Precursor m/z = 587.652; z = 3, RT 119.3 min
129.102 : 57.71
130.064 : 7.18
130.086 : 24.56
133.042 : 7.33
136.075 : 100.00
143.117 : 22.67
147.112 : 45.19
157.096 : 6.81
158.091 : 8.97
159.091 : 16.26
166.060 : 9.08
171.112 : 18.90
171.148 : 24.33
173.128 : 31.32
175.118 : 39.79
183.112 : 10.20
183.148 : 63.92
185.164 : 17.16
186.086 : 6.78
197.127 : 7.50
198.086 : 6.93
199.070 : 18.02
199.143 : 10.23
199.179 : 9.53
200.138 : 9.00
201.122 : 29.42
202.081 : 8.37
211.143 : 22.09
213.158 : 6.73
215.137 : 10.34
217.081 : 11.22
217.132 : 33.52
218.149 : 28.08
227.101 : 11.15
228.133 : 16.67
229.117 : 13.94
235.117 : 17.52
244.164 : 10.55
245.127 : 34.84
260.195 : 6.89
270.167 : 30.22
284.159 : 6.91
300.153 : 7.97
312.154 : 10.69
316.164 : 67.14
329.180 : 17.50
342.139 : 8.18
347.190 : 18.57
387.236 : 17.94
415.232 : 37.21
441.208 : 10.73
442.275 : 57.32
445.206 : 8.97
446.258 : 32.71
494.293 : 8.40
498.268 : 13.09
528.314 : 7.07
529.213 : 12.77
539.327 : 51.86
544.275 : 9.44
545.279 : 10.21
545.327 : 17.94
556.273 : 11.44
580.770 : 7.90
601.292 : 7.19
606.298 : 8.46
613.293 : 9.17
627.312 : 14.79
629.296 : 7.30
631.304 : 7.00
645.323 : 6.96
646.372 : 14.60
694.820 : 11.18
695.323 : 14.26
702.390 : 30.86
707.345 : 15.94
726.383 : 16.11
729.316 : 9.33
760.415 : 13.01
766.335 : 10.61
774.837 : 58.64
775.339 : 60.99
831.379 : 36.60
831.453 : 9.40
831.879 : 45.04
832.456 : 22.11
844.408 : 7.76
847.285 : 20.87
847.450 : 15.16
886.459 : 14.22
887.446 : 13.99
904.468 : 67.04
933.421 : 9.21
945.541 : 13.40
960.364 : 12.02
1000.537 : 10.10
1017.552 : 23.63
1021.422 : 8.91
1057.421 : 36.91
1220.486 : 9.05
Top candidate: ESIPFAVIGSNTVVEAK
ID confidence: near certain
Mods: none
Formula: C79H129N19O26
Calculated monoisotopic mass: 1759.9356 Da
Share of listed intensity explained: 32%
Backbone bonds with an ion: 12 of 16
Precursor neutral mass: 1759.934 Da
Ions assigned: y1+ (147.112); y2+ (218.149); y3+ (347.190); y4+ (446.258); y5+ (545.327); y6+ (646.372); y7+ (760.415); y8+ (847.450); y9+ (904.468); y10+ (1017.552); b2+ (217.081); b6+ (645.323); y1-H2O+ (129.102); y1-NH3+ (130.086); y2-H2O+ (200.138); y2-NH3+ (201.122); y3-H2O+ (329.180); y9-H2O+ (886.459); y9-NH3+ (887.446); b2-H2O+ (199.070); b3-H2O+ (312.154); b5-H2O+ (556.273); b6-H2O+ (627.312); b7-H2O+ (726.383); internal-VEA (300.153); internal-PFA (316.164); internal-PFAV (415.232); internal-PFAVI (528.314)

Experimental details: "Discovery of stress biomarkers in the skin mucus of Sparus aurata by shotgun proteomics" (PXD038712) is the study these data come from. The sample under study is from Sparus aurata. The sample: material: skin mucus; treatment: hypoxia. The digestion used trypsin. Data were collected on Q Exactive.